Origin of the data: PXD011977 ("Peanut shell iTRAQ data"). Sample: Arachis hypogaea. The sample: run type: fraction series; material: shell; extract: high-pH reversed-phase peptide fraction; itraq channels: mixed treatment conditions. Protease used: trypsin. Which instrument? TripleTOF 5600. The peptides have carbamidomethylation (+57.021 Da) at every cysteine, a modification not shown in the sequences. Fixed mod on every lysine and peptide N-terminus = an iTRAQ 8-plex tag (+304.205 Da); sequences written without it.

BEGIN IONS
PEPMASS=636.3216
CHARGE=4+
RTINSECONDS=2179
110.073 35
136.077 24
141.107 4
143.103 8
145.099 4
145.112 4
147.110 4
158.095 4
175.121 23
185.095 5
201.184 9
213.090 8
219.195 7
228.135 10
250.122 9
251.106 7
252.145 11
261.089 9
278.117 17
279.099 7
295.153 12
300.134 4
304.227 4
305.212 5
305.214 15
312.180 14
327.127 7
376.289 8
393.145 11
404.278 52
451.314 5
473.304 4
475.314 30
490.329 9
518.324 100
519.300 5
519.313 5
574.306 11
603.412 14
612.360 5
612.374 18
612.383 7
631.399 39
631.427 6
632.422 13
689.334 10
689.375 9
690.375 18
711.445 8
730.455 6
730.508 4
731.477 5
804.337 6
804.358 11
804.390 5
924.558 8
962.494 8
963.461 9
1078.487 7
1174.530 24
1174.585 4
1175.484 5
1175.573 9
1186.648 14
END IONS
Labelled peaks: 404.28 -> b1, 110.07 -> Imm-H, 475.31 -> b2, 136.08 -> Imm-Y, 175.12 -> y1, 612.37 -> b3, 690.38 -> b10-NH3 2+, 1186.65 -> b8, 312.18 -> y2, 295.15 -> y2-NH3, 574.31 -> y4, 804.36 -> y6, 689.33 -> y5, 1175.57 -> b18-H2O 2+, 376.29 -> a1, 711.45 -> b4, 924.56 -> b6, 327.13 -> PND internal, 305.21 -> whole tag, 158.10 -> y1-NH3
Rank 1: VAHVVNFDLPNDIDDYVHR
Confidence in the match: confident, 99%
Chemical formula: C107[13C]7H172N31[15N]O34
Calculated mass: 2541.2919 Da
Intensity explained: 41%
Bonds covered: 11 of 18
Measured neutral mass: 2541.257 Da
Cleavage: one end was not made by the enzyme
Residues whose order the peaks leave open: V5-N6, F7-D8, L9-I13, Y16-V17